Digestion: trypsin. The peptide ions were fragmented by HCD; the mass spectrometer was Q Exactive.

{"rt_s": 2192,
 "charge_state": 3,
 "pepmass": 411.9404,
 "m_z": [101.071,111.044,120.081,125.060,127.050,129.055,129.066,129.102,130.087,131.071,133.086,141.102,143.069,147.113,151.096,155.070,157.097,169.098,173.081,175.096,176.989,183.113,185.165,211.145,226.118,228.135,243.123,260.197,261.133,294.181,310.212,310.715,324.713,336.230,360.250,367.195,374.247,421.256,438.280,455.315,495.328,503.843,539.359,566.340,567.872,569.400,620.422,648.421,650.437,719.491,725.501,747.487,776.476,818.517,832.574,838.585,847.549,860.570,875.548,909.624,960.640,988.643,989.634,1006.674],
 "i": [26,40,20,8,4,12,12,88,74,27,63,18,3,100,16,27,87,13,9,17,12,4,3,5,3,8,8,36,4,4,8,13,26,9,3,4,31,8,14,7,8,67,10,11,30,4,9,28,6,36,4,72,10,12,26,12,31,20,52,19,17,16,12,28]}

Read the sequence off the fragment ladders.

Precursor record: m/z 411.9404 | charge 3+ | neutral mass 1232.799 Da.

Reading the y ions from the C-terminus, with water plus a proton (19.018) as the start:
y1 147.113: +128.095 = K
y2 260.197: +113.084 = L/I
y? 569.400: +309.203 = a gap, not read here
y? 725.501: +156.101 = R
y? 838.585: +113.084 = L/I
y? 909.624: +71.039 = A
y? 1006.674: +97.050 = P
Delta mass, final y ion to intact peptide (MH+): 227.13 = possibly A + R, or L/I + N, or Q + V

With a proton (1.007) as the starting point, the b ladder from the N-terminus reads:
b? 157.097: +156.090 = possibly R, or G + V
b? 228.135: +71.038 = A
b? 875.548: +647.413 = a gap, not read here
Last b ion to MH+ minus water: 340.25 = a gap, not read here

Given the precursor mass, the b ion at 875.548 and the y ion at 569.400 break bonds that are 210.13 apart: possibly L/I + P
Given the precursor mass, the b ion at 875.548 and the y ion at 260.197 break bonds that are 99.07 apart: V

The steps fix [156.090]APALR[210.13]VLK, where a mass stands for residues that they leave open. L = Leu or Ile.

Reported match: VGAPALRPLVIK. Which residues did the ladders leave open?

The gap of 156.090 is VG, calculated 156.090.
The gap of 210.13 is PL, calculated 210.137.
Calculated mass 1232.797 Da; observed 1232.799 Da.

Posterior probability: 99%
Labelled peaks:
147.113 → y1
260.197 → y2
569.400 → y5
725.501 → y6
838.585 → y7
909.624 → y8
455.315 → y8 2+
1006.674 → y9
503.843 → y9 2+
336.230 → y9 3+
539.359 → y10 2+
567.872 → y11 2+
157.097 → b2
228.135 → b3
875.548 → b9
438.280 → b9 2+
130.087 → y1-NH3
495.328 → y9-NH3 2+
129.102 → a2
847.549 → a9
101.071 → int GA-CO
129.066 → int GA
141.102 → int AP-CO
169.098 → int AP
211.145 → int PL
226.118 → int GAP
310.212 → int PLV
648.421 → int PALRPL